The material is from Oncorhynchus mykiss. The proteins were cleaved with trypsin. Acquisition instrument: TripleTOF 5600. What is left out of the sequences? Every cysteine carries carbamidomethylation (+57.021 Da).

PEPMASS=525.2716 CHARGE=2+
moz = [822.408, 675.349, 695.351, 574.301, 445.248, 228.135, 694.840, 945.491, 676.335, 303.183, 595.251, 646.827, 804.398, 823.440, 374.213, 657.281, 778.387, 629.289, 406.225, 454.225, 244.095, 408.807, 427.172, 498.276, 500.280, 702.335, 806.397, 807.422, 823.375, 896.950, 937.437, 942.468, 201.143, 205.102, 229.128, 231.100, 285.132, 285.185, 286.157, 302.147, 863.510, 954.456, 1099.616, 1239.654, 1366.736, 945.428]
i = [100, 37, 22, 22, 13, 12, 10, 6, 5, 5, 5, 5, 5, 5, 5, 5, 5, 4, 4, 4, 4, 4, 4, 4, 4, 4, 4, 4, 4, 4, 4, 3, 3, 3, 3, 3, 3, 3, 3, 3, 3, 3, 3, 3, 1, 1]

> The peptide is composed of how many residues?
It has 10 residues.

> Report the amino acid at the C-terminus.
Residue: arginine (R).

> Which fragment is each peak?
303.18: y3
374.21: y4
445.25: y5
574.30: y6
675.35: y7
822.41: y8
228.14: b2
676.34: b6
804.40: b8
229.13: y2-NH3
286.16: y3-NH3
231.10: internal TE

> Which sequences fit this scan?
NIFTEAAGAR (99%)

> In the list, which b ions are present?
b2, b6 and b8.

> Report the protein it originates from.
Collagen alpha-1(XII) chain (GSONMT00009192001, A0A060XAB2), residues 227 to 236; it is shared, with other genes numbering 10.

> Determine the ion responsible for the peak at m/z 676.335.
The ion b6 accounts for m/z 676.335: the first 6 residues (NIFTEA), charge 1+.

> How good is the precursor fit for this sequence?
The error is -1.4 ppm, given a calculated m/z of 525.2724.